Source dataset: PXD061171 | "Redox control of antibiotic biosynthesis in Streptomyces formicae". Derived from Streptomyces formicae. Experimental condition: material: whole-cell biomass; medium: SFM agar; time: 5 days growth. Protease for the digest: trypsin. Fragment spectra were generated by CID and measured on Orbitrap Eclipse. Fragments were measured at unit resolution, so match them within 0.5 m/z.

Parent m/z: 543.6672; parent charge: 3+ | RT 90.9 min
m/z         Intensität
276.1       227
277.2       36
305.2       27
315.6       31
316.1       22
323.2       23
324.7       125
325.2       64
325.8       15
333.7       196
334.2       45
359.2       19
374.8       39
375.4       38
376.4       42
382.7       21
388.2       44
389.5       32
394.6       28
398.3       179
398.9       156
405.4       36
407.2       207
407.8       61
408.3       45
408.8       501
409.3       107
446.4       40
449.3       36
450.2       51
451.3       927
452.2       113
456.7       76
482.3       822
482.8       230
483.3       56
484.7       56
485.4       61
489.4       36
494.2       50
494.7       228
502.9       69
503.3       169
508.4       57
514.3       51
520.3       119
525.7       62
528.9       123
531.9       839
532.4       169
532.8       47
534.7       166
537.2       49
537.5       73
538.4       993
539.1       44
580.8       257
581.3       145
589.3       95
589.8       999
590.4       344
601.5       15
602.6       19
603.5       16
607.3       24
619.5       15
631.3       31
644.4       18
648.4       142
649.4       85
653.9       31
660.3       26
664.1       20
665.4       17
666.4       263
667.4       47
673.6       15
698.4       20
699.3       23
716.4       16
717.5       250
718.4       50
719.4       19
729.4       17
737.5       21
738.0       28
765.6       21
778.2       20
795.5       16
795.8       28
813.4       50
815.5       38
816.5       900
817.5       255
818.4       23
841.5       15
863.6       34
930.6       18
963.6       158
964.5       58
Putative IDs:
1) (tmtpro)-AILDVFQSK(tmtpro) (99%)
Modifications: a TMTpro tag on the N-terminus and a TMTpro tag on K9
Chemical formula: C63[13C]14H127N13[15N]4O20
Monoisotopic mass: 1627.9794 Da
Error: +0.2 ppm
Neutral mass: 1627.980 Da
Order taken from the database: A1-I2
Peak identities:
mz,ion
333.7,y3 2+
398.3,y4-H2O 2+
407.2,y4 2+
408.8,b5 2+
451.3,y1
452.2,y1 iso1
482.3,b6 2+
489.4,b2
514.3,y6 2+
520.3,y2-H2O
538.4,y2
580.8,b8-H2O 2+
589.8,b8 2+
648.4,y3-H2O
666.4,y3
667.4,y3 iso1
717.5,b4
718.4,b4 iso1
813.4,y4
816.5,b5
817.5,b5 iso1
963.6,b6
964.5,b6 iso1